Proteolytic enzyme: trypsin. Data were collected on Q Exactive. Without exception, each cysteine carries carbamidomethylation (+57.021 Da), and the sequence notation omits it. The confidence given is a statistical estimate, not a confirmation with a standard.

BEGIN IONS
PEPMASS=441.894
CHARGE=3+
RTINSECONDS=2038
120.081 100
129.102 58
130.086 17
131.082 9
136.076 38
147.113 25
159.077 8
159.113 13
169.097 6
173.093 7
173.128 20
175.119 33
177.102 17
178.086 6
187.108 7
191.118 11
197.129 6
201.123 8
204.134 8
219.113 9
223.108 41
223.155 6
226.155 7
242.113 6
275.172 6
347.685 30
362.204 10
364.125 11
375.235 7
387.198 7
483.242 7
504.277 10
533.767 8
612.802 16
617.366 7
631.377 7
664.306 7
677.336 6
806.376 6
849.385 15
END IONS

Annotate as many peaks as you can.
120.081 is immonium F | 175.119 is y1 | 347.685 is y5^2 | 612.802 is y11^2 | 849.385 is y7-17 | 159.113 is a2 | 533.767 is y9^2 | 187.108 is b2 | 483.242 is y8^2 | 169.097 is b2-18 | 677.336 is y5-17

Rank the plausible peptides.
- VSATVGDSFRER (confidence 99%)

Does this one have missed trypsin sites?
Cleavage did not occur after R10; the total is 1.

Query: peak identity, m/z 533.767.
What appears at m/z 533.767 is y9^2, namely the last 9 residues (TVGDSFRER), charge 2+.

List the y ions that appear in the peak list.
y1, y5, y8, y9 and y11.